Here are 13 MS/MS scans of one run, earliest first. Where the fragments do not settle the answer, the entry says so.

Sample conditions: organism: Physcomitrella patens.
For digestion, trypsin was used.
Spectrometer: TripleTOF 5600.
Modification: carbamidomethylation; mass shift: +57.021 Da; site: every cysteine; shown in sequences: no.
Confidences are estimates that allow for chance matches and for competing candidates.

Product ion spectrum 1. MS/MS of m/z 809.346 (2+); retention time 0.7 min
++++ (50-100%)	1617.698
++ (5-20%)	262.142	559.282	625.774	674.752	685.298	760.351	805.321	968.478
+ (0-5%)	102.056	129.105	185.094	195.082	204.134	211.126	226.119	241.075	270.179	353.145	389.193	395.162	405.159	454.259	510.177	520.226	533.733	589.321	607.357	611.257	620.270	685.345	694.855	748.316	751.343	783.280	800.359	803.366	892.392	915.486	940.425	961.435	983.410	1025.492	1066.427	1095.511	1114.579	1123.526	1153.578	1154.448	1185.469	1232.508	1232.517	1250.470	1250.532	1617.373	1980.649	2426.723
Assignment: LGVPST(ph)TVGS(ph)PAEDK
Confidence: 0.80
Other contenders: LGVPSTT(ph)VGS(ph)PAEDK - 0.05
Fragment ions (top candidate): imm E at 102.06; y2+ at 262.14; b3+ at 270.18; b5+ at 454.26; y10-H3PO4++ at 533.73; y5+ at 559.28; y12-H3PO4++ at 625.77; y12++ at 674.75; y7-H3PO4+ at 685.30; p-H3PO4++ at 760.35; y7+ at 783.28; b10-H3PO4+ at 961.44; y9+ at 983.41; y10-H3PO4+ at 1066.43; y12-H3PO4+ at 1250.53

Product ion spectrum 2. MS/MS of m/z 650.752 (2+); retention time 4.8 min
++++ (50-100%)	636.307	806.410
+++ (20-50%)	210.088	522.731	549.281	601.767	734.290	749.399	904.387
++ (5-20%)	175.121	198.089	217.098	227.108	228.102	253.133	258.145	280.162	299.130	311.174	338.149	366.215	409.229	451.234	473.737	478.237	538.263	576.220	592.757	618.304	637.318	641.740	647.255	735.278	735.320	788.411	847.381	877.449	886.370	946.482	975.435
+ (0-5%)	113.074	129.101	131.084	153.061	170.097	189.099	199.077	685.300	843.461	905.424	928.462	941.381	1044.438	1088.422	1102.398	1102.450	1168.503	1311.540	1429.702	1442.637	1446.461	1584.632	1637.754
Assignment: GTS(ph)AGLSAS(ph)FSR
Confidence: 0.80
Other contenders: GTS(ph)AGLSASFS(ph)R - 0.15; GT(ph)SAGLSAS(ph)FSR - 0.05
Fragment ions (top candidate): a2+ at 131.08; y1+ at 175.12; b3-H3PO4+ at 228.10; int. GLS at 258.15; b4-H3PO4+ at 299.13; y4-H3PO4+ at 478.24; y10-H3PO4++ at 522.73; y5-H3PO4+ at 549.28; y4+ at 576.22; p-H3PO4++ at 601.77; y6-H3PO4+ at 636.31; p-H2O++ at 641.74; y5+ at 647.26; y6+ at 734.29; y7-H3PO4+ at 749.40; y8-H3PO4+ at 806.41; y7+ at 847.38; y9-H3PO4+ at 877.45; y8-H2O+ at 886.37; y8+ at 904.39; b10-H3PO4+ at 941.38; y9+ at 975.44; y10-H3PO4+ at 1044.44

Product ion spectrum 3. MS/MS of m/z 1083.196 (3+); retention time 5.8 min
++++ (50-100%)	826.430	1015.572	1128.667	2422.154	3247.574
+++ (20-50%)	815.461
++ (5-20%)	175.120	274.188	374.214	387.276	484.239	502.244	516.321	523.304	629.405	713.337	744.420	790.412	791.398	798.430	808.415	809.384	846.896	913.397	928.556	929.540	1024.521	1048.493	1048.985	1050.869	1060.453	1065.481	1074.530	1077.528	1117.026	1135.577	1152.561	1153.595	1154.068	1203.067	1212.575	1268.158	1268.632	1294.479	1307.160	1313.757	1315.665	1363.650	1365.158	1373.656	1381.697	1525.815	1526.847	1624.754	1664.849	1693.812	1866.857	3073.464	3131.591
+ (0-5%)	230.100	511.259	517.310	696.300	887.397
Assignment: VVSSEPNLPTQTQSSS(ph)PDGQLSIADLELVR
Confidence: 0.75
Other contenders: VVSSEPNLPTQTQSS(ph)SPDGQLSIADLELVR - 0.10; VVSSEPNLPTQTQS(ph)SSPDGQLSIADLELVR - 0.10
Fragment ions (top candidate): y1+ at 175.12; y2+ at 274.19; y3+ at 387.28; b5-H2O+ at 484.24; b5+ at 502.24; y4+ at 516.32; y5+ at 629.41; b7+ at 713.34; y6+ at 744.42; y7-NH3+ at 798.43; b8-H2O+ at 808.42; y7+ at 815.46; b8+ at 826.43; y8+ at 928.56; y9+ at 1015.57; b10+ at 1024.52; y19++ at 1048.49; p-NH3+++ at 1077.53; y10+ at 1128.67; b11-NH3+ at 1135.58; y21-H2O++ at 1154.07; y22-NH3++ at 1203.07; y12+ at 1313.76; y25-NH3++ at 1365.16; y25++ at 1373.66; b13+ at 1381.70; y14+ at 1525.82; b16-H3PO4+ at 1624.75; y17+ at 1866.86; y22+ at 2422.15; b29+ at 3073.46; p+ at 3247.57

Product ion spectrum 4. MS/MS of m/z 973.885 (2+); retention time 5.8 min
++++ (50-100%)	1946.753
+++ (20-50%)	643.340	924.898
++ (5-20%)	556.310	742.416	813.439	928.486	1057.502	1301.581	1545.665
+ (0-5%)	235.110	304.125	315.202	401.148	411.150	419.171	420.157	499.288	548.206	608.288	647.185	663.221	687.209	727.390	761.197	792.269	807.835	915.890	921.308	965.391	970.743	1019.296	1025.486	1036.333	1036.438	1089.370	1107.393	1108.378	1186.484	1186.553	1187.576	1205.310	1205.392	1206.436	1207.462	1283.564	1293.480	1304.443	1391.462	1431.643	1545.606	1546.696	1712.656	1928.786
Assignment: SFS(ph)DEDEEDAVSGPSPAK
Confidence: 0.98
Chemical formula: C77H116N19O38P
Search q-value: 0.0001
Fragment ions: b2+ at 235.11; b3-H3PO4+ at 304.13; y3+ at 315.20; y5+ at 499.29; b5-H3PO4+ at 548.21; y6+ at 556.31; y7+ at 643.34; b6-H3PO4+ at 663.22; y8+ at 742.42; b6+ at 761.20; b7-H3PO4+ at 792.27; y16-H3PO4++ at 807.84; y9+ at 813.44; b8-H3PO4+ at 921.31; p-H3PO4++ at 924.90; y10+ at 928.49; b8+ at 1019.30; b9-H3PO4+ at 1036.33; y11+ at 1057.50; b10-H3PO4+ at 1107.39; y12+ at 1186.55; b11-H3PO4+ at 1206.44; y13-H2O+ at 1283.56; b12-H3PO4+ at 1293.48; y13+ at 1301.58; b11+ at 1304.44; b12+ at 1391.46; y15+ at 1545.67; y16+ at 1712.66; p+ at 1946.75

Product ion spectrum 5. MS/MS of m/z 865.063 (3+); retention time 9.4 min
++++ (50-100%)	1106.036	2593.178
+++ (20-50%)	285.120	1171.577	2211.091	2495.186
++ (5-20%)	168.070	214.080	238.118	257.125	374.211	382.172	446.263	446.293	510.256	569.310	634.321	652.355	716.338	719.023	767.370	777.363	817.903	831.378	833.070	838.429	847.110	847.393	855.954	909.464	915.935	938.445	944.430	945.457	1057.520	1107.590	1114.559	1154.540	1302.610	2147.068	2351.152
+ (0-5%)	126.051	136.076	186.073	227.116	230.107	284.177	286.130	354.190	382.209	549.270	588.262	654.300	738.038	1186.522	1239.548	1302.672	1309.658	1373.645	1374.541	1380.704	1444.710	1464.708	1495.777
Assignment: S(ph)GSAPPSVEGSLAAMGGLLDM(ox)PTSHK
Confidence: 0.60
Other contenders: SGS(ph)APPSVEGSLAAMGGLLDM(ox)PTSHK - 0.40
Fragment ions (top candidate): b3-H3PO4+ at 214.08; y2+ at 284.18; b4-H3PO4+ at 285.12; b5-H3PO4+ at 382.17; int. PPSVE at 510.26; y10-NH3++ at 549.27; y5+ at 569.31; y6+ at 716.34; y7-CH4SO+ at 767.37; y7+ at 831.38; y18++ at 915.94; y9+ at 1057.52; y22++ at 1106.04; y10+ at 1114.56; y11-NH3+ at 1154.54; y11+ at 1171.58; y12+ at 1302.61; y13-CH4SO+ at 1309.66; y13+ at 1373.65; y14+ at 1444.71; y22-CH4SO+ at 2147.07; y22+ at 2211.09; y24-H2O+ at 2351.15; p+ at 2593.18

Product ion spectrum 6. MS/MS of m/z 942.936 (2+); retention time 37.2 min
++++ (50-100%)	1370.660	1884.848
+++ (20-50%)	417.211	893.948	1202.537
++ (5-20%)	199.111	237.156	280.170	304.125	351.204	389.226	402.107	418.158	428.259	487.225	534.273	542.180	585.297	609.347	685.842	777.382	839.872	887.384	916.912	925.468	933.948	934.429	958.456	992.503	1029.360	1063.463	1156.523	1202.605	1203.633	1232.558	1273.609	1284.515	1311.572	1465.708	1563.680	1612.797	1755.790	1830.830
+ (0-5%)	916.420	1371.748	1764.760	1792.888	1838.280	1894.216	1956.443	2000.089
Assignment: S(ph)FSLPAPFYGESSLFR
Confidence: 0.80
Other contenders: SFS(ph)LPAPFYGESSLFR - 0.20
Fragment ions (top candidate): b3-H3PO4+ at 304.13; b3+ at 402.11; b4-H3PO4+ at 417.21; b6-H3PO4+ at 585.30; y5+ at 609.35; y12++ at 685.84; y7-H2O+ at 777.38; p-H3PO4++ at 893.95; p-NH3++ at 934.43; y8+ at 958.46; b9-H3PO4+ at 992.50; y10+ at 1202.61; y11+ at 1273.61; y12+ at 1370.66; b14-H3PO4+ at 1465.71; b14+ at 1563.68; b15-H3PO4+ at 1612.80

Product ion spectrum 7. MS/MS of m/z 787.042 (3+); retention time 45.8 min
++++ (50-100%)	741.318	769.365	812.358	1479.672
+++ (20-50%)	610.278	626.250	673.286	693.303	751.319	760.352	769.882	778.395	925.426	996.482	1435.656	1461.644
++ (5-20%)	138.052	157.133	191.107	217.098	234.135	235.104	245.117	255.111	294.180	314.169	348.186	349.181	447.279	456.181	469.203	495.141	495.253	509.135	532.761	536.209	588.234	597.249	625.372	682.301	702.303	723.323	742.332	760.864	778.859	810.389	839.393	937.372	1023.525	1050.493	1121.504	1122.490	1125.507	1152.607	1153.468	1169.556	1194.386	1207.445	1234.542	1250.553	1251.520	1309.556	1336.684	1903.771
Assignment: LAPPVFGSS(ph)ANLEALAMDFNSK
Confidence: 0.50
Other contenders: LAPPVFGS(ph)SANLEALAMDFNSK - 0.40
Fragment ions (top candidate): a2+ at 157.13; int. PPV at 294.18; int. LEA at 314.17; y3+ at 348.19; y4+ at 495.25; y5+ at 610.28; b6+ at 625.37; y6-H2O+ at 723.32; y6+ at 741.32; y7+ at 812.36; y9+ at 996.48; b11-H3PO4+ at 1023.53; b11+ at 1121.50; y10+ at 1125.51; b14-H3PO4+ at 1336.68

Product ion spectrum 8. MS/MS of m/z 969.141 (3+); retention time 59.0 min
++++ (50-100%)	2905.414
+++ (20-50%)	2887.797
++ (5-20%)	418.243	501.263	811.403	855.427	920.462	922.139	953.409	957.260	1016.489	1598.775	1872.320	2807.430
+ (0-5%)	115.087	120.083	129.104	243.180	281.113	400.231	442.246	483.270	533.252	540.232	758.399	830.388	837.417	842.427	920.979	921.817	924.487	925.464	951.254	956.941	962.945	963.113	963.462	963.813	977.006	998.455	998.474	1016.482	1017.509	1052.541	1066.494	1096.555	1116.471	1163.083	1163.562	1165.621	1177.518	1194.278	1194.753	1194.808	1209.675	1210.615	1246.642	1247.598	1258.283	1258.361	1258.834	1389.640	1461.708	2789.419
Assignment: KGSPLPSSYTLDSQHIQIPTSQPTS(ph)R
Confidence: 0.40
Other contenders: KGSPLPSSYTLDSQHIQIPTSQPT(ph)SR - 0.25; KGSPLPSSYTLDSQHIQIPTS(ph)QPTSR - 0.15; KGSPLPSSYTLDSQHIQIPT(ph)SQPTSR - 0.05
Fragment ions (top candidate): y4-H3PO4+ at 442.25; y14++ at 830.39; y8-H3PO4+ at 855.43; b17++ at 920.46; y8+ at 953.41; p-NH3+++ at 963.46; b18++ at 977.01; y9+ at 1066.49; y10-H3PO4+ at 1096.56; y21-H3PO4++ at 1163.08; y10-NH3+ at 1177.52; y11-H3PO4+ at 1209.68; b12+ at 1246.64; b14+ at 1461.71; b15+ at 1598.78; p+ at 2905.41

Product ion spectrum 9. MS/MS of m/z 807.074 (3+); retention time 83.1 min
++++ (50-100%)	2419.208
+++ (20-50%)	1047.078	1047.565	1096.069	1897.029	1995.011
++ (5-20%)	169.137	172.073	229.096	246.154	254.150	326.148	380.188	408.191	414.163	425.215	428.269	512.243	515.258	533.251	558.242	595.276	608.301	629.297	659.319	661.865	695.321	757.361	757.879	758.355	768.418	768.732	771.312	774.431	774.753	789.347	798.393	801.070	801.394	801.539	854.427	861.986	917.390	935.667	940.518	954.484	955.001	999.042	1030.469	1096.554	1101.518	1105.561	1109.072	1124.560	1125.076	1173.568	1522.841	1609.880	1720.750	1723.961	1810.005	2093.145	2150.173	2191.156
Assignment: NGGPVSSLSSLSLNGNVLQS(ph)PRR
Confidence: 0.95
Chemical formula: C97H168N33O37P
Fragment ions: b2+ at 172.07; b3+ at 229.10; int. GPV at 254.15; b4+ at 326.15; b5-NH3+ at 408.19; b5+ at 425.22; y3+ at 428.27; b6+ at 512.24; y4+ at 595.28; y12-H3PO4++ at 661.87; p-H2O+++ at 801.07; p-NH3+++ at 801.39; y15++ at 854.43; y16-H3PO4++ at 861.99; y17++ at 954.48; y20-H3PO4++ at 1047.08; y20++ at 1096.07; y21++ at 1124.56; y14-H3PO4+ at 1522.84; y15-H3PO4+ at 1609.88; y17-H3PO4+ at 1810.01; y18-H3PO4+ at 1897.03; y18+ at 1995.01; y20-H3PO4+ at 2093.15; y21-H3PO4+ at 2150.17; y20+ at 2191.16; p+ at 2419.21

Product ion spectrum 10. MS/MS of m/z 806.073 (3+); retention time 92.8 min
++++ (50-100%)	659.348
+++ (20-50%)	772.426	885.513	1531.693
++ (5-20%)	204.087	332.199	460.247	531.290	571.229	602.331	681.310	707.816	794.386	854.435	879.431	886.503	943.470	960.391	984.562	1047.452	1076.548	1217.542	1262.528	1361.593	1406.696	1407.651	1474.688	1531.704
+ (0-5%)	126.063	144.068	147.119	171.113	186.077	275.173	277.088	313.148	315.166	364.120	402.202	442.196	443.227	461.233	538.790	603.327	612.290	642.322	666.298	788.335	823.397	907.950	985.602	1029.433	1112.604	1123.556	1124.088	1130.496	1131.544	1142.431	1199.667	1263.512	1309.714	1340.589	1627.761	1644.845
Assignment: AVPTNEELM(ox)ESSQVLLGAAQGQK
Confidence: 0.99
Chemical formula: C101H170N28O38S
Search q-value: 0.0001
Fragment ions: b2+ at 171.11; y2+ at 275.17; int. M(ox)E at 277.09; int. PTN at 313.15; y3-NH3+ at 315.17; y3+ at 332.20; int. M(ox)ES at 364.12; int. SSQV at 402.20; int. PTNE at 442.20; y4-NH3+ at 443.23; y4+ at 460.25; y5+ at 531.29; y6+ at 602.33; b6+ at 612.29; y7-NH3+ at 642.32; y7+ at 659.35; y8+ at 772.43; b8+ at 854.44; y9+ at 885.51; y21++ at 1123.56; b10+ at 1130.50; y12+ at 1199.67; b11+ at 1217.54; b14+ at 1531.69; b15-NH3+ at 1627.76

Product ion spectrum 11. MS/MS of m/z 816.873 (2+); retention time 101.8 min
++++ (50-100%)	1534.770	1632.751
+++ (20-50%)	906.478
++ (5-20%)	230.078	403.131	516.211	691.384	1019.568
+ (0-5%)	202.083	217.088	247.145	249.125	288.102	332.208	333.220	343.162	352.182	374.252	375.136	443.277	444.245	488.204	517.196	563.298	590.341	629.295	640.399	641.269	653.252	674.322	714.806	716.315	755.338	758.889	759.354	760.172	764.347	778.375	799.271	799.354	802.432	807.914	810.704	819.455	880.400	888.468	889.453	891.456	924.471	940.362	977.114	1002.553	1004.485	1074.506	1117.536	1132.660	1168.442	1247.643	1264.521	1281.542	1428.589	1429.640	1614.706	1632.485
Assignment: (ac)-MNDLLSQTFS(ph)ARK
Confidence: 0.95
Chemical formula: C66H110N19O25PS
Fragment ions: b2+ at 288.10; int. NDL at 343.16; y3+ at 374.25; a3+ at 375.14; b3+ at 403.13; y4-H3PO4+ at 443.28; b4+ at 516.21; y5-H3PO4+ at 590.34; b5+ at 629.30; y6-H3PO4+ at 691.38; b6+ at 716.32; y7-H3PO4+ at 819.46; y8-H3PO4+ at 906.48; y9-H3PO4+ at 1019.57; b9-H2O+ at 1074.51; y9+ at 1117.54; y10-H3PO4+ at 1132.66; p+ at 1632.75

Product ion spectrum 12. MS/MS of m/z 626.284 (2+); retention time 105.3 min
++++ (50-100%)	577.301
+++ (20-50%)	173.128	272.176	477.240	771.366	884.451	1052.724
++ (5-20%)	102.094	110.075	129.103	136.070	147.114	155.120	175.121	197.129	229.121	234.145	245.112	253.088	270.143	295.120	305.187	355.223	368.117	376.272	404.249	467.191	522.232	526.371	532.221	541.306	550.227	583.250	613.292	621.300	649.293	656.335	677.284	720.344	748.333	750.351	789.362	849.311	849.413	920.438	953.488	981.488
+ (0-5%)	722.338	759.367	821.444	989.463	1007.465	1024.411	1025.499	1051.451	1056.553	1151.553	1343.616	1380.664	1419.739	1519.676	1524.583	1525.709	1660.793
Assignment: SLS(ph)LDDHVASK
Confidence: 0.99
Chemical formula: C49H83N14O22P
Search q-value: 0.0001
Fragment ions: y1-H2O+ at 129.10; y1+ at 147.11; a2+ at 173.13; int. LD at 229.12; y2+ at 234.15; b3-H3PO4+ at 270.14; y3+ at 305.19; b3+ at 368.12; y4+ at 404.25; int. DDHV at 467.19; y9-H3PO4++ at 477.24; y5+ at 541.31; p-H3PO4++ at 577.30; b6-H3PO4+ at 613.29; y6+ at 656.34; b7-H3PO4+ at 750.35; y7+ at 771.37; b8-H3PO4+ at 849.41; y8+ at 884.45; b9-H3PO4+ at 920.44; b10-H3PO4+ at 1007.47; y9+ at 1051.45

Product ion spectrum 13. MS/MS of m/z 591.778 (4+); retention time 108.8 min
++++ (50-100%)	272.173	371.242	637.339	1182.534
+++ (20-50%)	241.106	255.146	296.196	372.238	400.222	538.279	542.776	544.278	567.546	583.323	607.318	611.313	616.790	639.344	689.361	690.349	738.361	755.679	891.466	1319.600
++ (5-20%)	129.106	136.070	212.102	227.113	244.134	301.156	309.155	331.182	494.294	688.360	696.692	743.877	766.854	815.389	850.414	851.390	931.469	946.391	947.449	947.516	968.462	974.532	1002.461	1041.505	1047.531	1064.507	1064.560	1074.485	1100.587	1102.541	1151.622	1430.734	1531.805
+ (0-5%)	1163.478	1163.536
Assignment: VGSRPGT(ph)PGGVSSRPQT(ph)PDVPR
Confidence: 0.65
Other contenders: VGS(ph)RPGTPGGVSSRPQT(ph)PDVPR - 0.30
Fragment ions (top candidate): int. PGG at 212.10; b3+ at 244.13; y2-NH3+ at 255.15; y2+ at 272.17; y3+ at 371.24; y5+ at 583.32; y11-H3PO4++ at 611.31; y10++ at 616.79; b7-H3PO4+ at 637.34; b14-H3PO4++ at 639.34; y13-H3PO4++ at 689.36; y13++ at 738.36; y21+++ at 755.68; y14++ at 766.85; y15++ at 815.39; y8-H3PO4+ at 891.47; b11-H3PO4+ at 947.52; y11+ at 1319.60; y15-H3PO4+ at 1531.81